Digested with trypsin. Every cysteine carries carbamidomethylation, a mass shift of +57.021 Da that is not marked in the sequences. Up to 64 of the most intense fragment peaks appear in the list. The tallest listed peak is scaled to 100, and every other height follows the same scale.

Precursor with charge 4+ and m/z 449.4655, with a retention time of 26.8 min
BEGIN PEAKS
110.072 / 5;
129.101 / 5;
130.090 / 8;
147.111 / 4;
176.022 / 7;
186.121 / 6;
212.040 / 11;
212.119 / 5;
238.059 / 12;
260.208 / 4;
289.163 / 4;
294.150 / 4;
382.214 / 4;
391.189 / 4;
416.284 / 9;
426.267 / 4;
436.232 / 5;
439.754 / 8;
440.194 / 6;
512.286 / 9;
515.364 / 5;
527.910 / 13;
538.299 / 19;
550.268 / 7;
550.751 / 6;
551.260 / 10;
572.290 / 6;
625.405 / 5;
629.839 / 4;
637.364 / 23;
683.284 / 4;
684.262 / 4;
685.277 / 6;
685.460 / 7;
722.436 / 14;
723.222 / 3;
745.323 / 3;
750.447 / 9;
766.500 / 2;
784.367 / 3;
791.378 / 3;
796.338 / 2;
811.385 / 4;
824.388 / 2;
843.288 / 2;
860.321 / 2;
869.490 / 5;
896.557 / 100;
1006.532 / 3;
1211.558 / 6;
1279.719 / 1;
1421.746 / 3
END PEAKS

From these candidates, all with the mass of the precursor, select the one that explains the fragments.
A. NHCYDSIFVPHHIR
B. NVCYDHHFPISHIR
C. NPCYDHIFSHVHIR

Result: B, NVCYDHHFPISHIR. Counting the matched b and y ions gives 0 for A, 9 for B and 0 for C.

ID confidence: confident, 99%
Annotation:
722.436 → y6
527.910 → y12^3
512.286 → y4
186.121 → a2
572.290 → y9^2
110.072 → Imm-H
869.490 → y7
629.839 → y10^2
745.323 → b12-H2O^2
791.378 → y12^2
1006.532 → y8
1421.746 → y11